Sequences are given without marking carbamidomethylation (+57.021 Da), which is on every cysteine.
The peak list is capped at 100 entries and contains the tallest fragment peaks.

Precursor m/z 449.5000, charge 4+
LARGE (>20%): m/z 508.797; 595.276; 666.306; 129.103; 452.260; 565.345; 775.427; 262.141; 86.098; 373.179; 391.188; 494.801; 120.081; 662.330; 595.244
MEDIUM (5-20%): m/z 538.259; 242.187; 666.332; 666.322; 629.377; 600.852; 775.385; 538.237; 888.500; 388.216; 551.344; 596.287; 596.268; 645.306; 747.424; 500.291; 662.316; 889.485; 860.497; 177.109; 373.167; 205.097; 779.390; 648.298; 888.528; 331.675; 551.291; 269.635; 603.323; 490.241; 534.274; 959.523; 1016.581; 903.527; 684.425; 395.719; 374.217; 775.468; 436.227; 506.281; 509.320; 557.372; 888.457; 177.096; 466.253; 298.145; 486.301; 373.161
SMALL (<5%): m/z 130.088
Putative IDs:
* LKPEGLHQLLAGFEDK	secure
Chemical formula: C82H131N21O24; Mass error: +1.8 ppm; Share of listed intensity explained: 62%; Bonds covered: 8 of 15; Source protein: Inosine triphosphate pyrophosphatase (ITPA, Q9BY32); Order taken from the database: L1-K2, P3-Q8, D15-K16
Assigned peaks: 86.098 [immonium L/I], 120.081 [immonium F], 129.103 [y1-H2O], 130.088 [y1-NH3], 205.097 [int. GF], 242.187 [b2], 262.141 [y2], 298.145 [y5^2+], 373.167 [y3-H2O], 391.188 [y3], 452.260 [b8^2+], 500.291 [b9-NH3^2+], 508.797 [b9^2+], 538.259 [y4], 565.345 [b10^2+], 595.276 [y5], 600.852 [b11^2+], 629.377 [b12^2+], 648.298 [y6-H2O], 662.330 [int. PEGLHQ], 666.306 [y6], 779.390 [y7], 1016.581 [b9]

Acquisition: Material from Homo sapiens was analysed. Recorded for this sample: material: induced pluripotent stem cells; strain: 32R1-P32. Digestion: trypsin. Analysis was carried out on TripleTOF 5600.